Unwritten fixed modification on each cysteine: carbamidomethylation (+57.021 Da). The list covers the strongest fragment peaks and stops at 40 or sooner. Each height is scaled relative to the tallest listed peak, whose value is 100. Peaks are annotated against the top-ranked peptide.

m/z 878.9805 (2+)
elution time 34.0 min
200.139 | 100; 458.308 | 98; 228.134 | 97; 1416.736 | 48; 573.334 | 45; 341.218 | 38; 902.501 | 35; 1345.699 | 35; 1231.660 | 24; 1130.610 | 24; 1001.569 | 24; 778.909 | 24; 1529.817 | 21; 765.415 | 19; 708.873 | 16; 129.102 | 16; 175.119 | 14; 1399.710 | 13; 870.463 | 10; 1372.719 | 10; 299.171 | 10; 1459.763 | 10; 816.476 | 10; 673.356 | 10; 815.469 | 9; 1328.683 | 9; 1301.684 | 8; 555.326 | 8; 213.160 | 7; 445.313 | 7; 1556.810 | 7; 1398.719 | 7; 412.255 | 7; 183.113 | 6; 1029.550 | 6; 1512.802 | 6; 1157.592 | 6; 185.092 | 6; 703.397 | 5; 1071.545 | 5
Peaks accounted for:
  200.139 a(2)
  458.308 y(4)
  228.134 b(2)
  1416.736 y(13)
  573.334 y(5)
  341.218 b(3)
  902.501 y(8)
  1345.699 y(12)
  1231.660 y(11)
  1130.610 y(10)
  1001.569 y(9)
  1529.817 y(14)
  765.415 y(14)^2
  708.873 y(13)^2
  175.119 y(1)
  1399.710 y(13)-NH3
  870.463 precursor-NH3^2
  299.171 internal IAN
  673.356 y(12)^2
  815.469 y(7)
  1328.683 y(12)-NH3
  1398.719 y(13)-H2O
  412.255 b(4)
  1512.802 y(14)-NH3
Peptide: NIIANTEVSNKN(+0.98)GLLR (75%); alternatively NIIANTEVSNKN(+0.98)GLIR (20%)

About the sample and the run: Organism: Prevotella intermedia ATCC 25611 = DSM 20706. Proteolysis was carried out with trypsin. The instrument was Orbitrap Fusion Lumos.